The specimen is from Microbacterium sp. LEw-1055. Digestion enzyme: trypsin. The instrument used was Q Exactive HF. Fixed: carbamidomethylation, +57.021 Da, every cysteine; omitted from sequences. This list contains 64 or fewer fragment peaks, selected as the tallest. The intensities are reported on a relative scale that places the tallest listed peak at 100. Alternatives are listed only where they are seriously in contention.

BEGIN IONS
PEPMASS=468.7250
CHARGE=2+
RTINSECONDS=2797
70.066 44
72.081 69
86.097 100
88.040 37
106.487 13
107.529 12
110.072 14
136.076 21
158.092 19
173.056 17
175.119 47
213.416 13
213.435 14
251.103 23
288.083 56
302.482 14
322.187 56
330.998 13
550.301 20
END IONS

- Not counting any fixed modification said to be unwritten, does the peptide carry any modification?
  No, nothing to report.

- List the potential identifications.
  DGDVVEFR
Match confidence: almost certain

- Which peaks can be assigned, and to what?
  175.119	y1
322.187	y2
550.301	y4
173.056	b2
288.083	b3
158.092	y1-NH3
88.040	a1
72.081	immonium V

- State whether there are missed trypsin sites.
  No.

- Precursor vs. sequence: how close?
  Since the calculated m/z is 468.7247, the error works out to +0.6 ppm.

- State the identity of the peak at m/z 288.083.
  For m/z 288.083, the assignment is b3: the first 3 residues (DGD), charge 1+.